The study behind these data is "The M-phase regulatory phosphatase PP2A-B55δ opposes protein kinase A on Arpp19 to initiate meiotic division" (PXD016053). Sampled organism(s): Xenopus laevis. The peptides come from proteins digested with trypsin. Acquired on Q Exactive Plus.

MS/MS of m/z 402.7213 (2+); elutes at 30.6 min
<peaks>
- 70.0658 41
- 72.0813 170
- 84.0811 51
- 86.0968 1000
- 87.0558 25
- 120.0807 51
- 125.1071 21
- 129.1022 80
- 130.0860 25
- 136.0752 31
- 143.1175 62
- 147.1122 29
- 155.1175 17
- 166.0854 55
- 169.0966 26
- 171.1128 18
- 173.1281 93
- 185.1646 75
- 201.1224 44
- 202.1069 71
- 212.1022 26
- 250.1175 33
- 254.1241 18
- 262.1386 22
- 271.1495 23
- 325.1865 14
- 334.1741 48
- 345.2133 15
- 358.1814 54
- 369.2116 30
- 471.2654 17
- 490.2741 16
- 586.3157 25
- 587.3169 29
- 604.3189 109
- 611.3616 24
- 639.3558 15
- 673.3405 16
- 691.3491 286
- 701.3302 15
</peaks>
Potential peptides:
1) LSNRPAF: low
2) ISNRPAF: low
These differ only by I and L, which have the same mass.
Precursor neutral mass: 803.428 Da
Fragment assignments (top candidate): y1 = 166.0854 | y3 = 334.1741 | y4 = 490.2741 | y5 = 604.3189 | y6 = 691.3491 | b2 = 201.1224 | b4 = 471.2654 | b6 = 639.3558 | y6-H2O = 673.3405 | a2 = 173.1281 | a6 = 611.3616 | internal PA = 169.0966 | internal NR = 271.1495 | internal SNR = 358.1814 | imm P = 70.0658 | imm L/I = 86.0968 | imm N = 87.0558 | imm F = 120.0807